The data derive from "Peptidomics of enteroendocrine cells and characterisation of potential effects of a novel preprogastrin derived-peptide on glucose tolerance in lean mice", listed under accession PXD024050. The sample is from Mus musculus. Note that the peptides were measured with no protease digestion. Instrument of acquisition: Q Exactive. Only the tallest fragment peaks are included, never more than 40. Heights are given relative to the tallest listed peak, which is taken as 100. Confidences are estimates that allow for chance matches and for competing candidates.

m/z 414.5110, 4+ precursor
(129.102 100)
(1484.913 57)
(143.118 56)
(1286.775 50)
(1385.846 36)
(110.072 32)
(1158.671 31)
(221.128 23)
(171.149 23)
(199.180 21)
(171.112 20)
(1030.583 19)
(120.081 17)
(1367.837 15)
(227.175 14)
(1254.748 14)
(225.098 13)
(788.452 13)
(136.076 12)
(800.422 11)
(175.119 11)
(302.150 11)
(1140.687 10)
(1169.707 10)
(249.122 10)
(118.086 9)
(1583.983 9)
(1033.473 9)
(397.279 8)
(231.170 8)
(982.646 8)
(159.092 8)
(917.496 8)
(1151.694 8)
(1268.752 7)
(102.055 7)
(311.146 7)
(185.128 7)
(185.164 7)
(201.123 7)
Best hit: AVVVKKIETRDGKLV
How sure: 99%
Next best: none
Modified residues: none
Error: +0.5 ppm
Source protein: Keratin, type II cytoskeletal 8 (Krt8, P11679)
Position in protein: 467-481
Labelled peaks:
ion	m/z
y13	1484.913
a2	143.118
y11	1286.775
y12	1385.846
y10	1158.671
b2	171.112
y9	1030.583
y12-H2O	1367.837
y7	788.452
y1	118.086
y14	1583.983
y2	231.170
y8	917.496
y11-H2O	1268.752
imm E	102.055